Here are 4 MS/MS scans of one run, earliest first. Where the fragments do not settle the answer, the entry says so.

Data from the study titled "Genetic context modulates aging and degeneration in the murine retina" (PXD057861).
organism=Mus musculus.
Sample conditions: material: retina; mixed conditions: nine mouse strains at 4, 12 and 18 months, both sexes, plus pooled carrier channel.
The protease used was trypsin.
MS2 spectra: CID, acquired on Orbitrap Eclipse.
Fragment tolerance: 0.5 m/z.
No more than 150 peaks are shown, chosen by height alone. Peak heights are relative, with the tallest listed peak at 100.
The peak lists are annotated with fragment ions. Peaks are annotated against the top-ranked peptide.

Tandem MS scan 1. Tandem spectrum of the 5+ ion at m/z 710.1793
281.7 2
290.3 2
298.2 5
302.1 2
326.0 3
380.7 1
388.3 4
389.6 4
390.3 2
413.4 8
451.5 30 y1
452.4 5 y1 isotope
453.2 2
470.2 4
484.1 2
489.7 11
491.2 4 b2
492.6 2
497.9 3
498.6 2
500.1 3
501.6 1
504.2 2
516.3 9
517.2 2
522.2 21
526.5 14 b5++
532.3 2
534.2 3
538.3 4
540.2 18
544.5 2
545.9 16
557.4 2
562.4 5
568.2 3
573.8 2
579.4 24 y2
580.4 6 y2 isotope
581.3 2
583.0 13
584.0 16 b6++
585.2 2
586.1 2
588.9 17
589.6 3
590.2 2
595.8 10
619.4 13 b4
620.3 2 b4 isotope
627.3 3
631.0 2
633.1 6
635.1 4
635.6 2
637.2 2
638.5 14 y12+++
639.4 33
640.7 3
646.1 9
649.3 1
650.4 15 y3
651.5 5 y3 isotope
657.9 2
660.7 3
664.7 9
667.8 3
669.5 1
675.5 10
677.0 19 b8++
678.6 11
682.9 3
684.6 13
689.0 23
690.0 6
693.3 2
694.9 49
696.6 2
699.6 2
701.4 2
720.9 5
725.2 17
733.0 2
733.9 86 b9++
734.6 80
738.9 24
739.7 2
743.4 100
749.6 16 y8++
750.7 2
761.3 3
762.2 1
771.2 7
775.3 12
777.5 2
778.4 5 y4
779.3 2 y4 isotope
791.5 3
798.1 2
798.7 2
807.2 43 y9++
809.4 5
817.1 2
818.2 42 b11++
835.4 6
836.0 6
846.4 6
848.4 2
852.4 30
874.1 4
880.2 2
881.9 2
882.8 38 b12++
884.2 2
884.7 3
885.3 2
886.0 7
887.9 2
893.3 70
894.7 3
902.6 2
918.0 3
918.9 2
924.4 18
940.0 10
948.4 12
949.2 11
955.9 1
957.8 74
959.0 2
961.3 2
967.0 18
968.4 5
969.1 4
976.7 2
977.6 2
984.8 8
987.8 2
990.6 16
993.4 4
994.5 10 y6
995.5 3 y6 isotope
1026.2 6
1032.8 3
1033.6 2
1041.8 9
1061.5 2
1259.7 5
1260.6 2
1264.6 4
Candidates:
1. [TMTpro]-ADAGK[TMTpro]DAN[Deamidated]NPAENGDAK[TMTpro]TDQAQK[TMTpro] [0.65]
2. [TMTpro]-ADAGK[TMTpro]DANN[Deamidated]PAENGDAK[TMTpro]TDQAQK[TMTpro] [0.15]
3. [TMTpro]-ADAGK[TMTpro]DANNPAEN[Deamidated]GDAK[TMTpro]TDQAQK[TMTpro] [0.05]
4. anything else [0.15]

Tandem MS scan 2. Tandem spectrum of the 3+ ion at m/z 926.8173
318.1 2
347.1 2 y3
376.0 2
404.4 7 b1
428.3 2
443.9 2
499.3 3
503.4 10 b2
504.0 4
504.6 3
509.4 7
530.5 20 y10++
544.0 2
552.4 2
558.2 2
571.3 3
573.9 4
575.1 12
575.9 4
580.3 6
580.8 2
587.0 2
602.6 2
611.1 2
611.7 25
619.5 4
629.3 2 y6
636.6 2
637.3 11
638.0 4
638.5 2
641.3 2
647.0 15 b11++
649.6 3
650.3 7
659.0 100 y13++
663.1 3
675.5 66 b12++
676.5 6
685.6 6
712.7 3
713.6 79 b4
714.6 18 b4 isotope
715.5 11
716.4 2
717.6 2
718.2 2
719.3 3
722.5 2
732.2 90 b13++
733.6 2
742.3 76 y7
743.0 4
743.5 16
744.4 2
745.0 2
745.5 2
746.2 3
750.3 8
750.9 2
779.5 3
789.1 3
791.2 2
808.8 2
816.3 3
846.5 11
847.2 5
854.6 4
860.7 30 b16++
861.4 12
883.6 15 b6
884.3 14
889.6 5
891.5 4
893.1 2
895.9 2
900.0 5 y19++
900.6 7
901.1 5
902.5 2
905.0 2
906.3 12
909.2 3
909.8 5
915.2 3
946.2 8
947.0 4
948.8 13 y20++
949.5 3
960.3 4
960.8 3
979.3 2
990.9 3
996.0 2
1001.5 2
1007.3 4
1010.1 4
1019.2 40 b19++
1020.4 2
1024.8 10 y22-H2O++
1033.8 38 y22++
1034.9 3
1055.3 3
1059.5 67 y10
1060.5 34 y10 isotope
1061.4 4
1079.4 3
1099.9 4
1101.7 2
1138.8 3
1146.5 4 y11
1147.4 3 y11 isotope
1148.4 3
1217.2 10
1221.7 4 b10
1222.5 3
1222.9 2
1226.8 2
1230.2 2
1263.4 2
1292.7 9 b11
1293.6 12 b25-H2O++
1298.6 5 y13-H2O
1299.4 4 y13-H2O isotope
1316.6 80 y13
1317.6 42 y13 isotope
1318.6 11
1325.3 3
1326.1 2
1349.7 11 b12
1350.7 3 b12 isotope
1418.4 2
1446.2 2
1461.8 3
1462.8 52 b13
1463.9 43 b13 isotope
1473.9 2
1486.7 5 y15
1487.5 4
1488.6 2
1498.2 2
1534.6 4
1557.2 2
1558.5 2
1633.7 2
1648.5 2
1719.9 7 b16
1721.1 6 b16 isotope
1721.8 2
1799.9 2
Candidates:
1. [TMTpro]-VVPLP[Oxidation]GPP[Oxidation]GAAGLP[Oxidation]GSP[Oxidation]GFP[Oxidation]GPQGDR [0.60]
2. [TMTpro]-VVPLP[Oxidation]GPP[Oxidation]GAAGLP[Oxidation]GSP[Oxidation]GFPGP[Oxidation]QGDR [0.10]
3. anything else [0.30]

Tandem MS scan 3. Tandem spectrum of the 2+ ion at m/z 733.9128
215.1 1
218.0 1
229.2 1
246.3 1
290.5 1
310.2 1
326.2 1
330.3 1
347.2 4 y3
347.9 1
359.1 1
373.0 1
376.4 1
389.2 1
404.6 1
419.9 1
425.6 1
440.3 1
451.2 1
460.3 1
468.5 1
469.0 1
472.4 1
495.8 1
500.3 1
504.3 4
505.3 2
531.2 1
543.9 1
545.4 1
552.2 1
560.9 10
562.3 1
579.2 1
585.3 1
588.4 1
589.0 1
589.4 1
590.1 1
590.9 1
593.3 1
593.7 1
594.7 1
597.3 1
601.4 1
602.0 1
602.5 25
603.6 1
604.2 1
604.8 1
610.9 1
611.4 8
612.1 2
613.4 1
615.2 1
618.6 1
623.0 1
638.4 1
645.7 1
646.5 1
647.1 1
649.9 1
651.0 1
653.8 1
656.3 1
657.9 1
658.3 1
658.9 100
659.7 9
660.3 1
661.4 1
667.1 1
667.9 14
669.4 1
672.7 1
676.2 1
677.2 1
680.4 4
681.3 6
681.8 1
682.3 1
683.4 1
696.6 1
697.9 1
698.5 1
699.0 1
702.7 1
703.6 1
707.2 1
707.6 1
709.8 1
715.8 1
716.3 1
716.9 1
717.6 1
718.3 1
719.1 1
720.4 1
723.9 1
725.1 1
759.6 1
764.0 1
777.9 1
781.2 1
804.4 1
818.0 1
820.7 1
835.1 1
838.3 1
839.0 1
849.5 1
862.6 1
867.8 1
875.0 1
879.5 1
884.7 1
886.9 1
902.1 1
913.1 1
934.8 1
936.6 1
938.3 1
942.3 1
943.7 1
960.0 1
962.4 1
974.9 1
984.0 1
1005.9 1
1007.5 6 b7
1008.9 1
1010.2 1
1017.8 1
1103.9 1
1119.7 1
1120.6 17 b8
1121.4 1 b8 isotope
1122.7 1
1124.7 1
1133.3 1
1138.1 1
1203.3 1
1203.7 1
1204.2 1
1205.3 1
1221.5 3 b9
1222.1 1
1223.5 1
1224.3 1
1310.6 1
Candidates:
1. [TMTpro]-AELNFGAITLN [0.90]
PTMs: a TMTpro tag on the N-terminus
Calculated monoisotopic mass: 1465.8101 Da

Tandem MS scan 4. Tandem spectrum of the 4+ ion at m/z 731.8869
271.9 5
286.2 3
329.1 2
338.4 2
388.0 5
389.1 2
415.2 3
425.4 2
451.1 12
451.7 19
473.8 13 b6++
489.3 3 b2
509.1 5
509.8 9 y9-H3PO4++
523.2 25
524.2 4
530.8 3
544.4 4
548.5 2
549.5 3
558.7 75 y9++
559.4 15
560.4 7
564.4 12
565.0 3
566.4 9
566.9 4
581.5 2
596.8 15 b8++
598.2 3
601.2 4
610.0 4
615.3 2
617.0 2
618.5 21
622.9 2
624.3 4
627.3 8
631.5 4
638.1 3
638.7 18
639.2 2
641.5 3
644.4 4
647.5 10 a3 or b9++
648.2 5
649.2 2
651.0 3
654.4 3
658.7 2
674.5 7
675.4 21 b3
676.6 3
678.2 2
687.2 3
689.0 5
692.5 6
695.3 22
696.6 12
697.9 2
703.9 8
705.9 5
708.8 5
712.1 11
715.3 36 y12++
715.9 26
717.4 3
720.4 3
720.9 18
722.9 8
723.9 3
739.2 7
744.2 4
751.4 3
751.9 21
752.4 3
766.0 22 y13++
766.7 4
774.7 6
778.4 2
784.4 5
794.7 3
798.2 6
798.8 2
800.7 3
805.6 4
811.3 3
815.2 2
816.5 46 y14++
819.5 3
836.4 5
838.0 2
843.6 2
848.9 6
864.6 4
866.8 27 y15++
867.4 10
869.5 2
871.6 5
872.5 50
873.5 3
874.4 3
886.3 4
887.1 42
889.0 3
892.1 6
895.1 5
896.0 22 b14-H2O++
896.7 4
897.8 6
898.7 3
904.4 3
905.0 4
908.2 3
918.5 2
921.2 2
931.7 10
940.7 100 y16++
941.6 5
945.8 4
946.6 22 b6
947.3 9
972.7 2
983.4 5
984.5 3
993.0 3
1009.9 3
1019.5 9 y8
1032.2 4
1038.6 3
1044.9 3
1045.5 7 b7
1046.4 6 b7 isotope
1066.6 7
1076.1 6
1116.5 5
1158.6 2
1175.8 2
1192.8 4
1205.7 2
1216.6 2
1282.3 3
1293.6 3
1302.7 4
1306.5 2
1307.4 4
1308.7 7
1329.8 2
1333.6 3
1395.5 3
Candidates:
1. [TMTpro]-LAWVGDVFTTTPTDPRPLTS[Phospho]PLR [0.85]
2. [TMTpro]-LAWVGDVFTTTPTDPRPLT[Phospho]SPLR [0.05]
PTMs: a TMTpro tag on the N-terminus and phosphorylation on S20
Calculated monoisotopic mass: 2923.5170 Da